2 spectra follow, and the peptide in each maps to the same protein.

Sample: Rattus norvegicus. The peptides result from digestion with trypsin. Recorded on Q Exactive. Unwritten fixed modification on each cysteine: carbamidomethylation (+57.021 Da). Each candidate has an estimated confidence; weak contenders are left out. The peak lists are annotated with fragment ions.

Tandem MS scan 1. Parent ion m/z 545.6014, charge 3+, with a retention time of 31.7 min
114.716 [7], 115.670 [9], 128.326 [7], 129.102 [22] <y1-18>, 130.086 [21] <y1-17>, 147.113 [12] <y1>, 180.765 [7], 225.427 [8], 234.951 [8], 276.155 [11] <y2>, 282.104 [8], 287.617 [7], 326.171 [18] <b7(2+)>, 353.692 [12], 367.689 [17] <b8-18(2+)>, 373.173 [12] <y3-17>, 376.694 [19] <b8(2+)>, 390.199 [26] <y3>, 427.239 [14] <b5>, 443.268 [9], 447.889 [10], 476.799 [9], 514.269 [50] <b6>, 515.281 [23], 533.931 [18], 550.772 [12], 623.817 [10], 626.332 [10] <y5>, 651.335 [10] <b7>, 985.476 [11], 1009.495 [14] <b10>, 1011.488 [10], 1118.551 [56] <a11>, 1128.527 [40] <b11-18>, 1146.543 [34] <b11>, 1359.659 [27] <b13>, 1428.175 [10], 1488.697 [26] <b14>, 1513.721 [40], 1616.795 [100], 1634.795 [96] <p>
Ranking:
1. RGAAASHTQEHVNEK	0.90

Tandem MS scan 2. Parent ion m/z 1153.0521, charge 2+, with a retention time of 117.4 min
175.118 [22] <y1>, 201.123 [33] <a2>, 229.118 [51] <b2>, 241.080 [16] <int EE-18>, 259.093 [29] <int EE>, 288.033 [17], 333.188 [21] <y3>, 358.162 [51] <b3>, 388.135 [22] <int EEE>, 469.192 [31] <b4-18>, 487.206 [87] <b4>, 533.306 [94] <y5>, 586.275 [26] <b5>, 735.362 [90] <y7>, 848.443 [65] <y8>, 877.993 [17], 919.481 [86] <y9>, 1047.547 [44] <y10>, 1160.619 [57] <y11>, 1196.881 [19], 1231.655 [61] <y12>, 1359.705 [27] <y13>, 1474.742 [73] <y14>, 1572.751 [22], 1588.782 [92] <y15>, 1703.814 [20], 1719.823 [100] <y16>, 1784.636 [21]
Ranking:
1. VEEEVMNDQALQALSDSLGTR	0.99

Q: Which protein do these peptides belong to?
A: Calpastatin (Cast, P27321).

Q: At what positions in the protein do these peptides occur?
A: RGAAASHTQEHVNEK (16-30), VEEEVMNDQALQALSDSLGTR (318-338).

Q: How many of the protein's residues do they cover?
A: They account for 36 of the protein's 713 residues (5%).